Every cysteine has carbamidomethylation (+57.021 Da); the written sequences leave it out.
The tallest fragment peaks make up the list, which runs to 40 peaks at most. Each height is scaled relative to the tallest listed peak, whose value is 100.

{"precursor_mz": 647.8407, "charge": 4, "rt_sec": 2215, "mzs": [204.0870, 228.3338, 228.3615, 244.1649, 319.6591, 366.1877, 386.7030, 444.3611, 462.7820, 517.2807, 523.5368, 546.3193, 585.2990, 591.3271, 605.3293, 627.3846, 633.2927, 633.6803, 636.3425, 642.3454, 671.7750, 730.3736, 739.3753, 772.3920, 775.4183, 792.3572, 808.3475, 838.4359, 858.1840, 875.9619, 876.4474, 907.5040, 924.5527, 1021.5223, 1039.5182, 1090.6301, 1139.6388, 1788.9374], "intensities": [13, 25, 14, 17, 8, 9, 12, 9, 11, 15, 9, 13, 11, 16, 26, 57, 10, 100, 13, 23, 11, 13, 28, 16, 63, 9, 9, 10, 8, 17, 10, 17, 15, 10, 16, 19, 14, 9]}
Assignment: KTGSPGGPGVGGSPGGGAAGASPSLPPSAKK
Match probability: 90%
PTMs: none | Elemental formula: C110H182N34O38 | Precursor mass error: -0.7 ppm | Share of listed intensity explained: 40% | Backbone bonds with an ion: 8 of 30 | Protein match: Cytoplasmic dynein 1 light intermediate chain 1 (Dync1li1, Q8R1Q8) | Organism: Mus musculus
Assignments:
462.7820  y9++
517.2807  y18+++
585.2990  b7+
627.3846  y6+
636.3425  y23+++
739.3753  b9+
775.4183  y18++
838.4359  b10+
875.9619  y21++
924.5527  y9+
1021.5223  b13-H2O+
1039.5182  b13+
1139.6388  y12+

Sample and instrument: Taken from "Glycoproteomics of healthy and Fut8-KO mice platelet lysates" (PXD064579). Derived from Mus musculus. Proteins were digested with trypsin. Fragment spectra were generated by HCD and measured on Orbitrap Exploris 480.